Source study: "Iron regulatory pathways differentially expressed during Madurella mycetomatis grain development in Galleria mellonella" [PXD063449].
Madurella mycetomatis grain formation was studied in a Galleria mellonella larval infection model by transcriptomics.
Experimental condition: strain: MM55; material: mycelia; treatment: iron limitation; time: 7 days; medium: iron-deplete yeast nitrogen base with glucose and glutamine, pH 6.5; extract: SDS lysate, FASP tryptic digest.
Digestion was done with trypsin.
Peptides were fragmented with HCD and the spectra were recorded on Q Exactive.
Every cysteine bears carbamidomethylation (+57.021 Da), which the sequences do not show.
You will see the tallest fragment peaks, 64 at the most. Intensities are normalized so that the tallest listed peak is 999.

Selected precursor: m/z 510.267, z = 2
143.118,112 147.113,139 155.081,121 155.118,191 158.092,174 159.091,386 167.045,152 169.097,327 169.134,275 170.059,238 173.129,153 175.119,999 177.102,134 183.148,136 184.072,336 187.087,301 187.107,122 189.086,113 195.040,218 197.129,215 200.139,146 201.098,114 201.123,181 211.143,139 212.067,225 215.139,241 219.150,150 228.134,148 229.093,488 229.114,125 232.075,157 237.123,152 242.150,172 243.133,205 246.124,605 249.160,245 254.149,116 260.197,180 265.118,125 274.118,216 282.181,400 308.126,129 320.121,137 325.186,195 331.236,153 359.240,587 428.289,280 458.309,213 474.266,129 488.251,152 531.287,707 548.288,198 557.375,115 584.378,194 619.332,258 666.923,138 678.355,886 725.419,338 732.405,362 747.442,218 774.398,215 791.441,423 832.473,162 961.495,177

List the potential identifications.
NNLFGDLAR [0.99]

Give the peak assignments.
175.119: y1
359.240: y3
474.266: y4
531.287: y5
678.355: y6
791.441: y7
229.093: b2
158.092: y1-NH3
212.067: b2-NH3
201.098: a2
320.121: internal-FGD

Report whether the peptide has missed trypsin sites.
No.

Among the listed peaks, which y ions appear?
y1, y3, y4, y5, y6 and y7.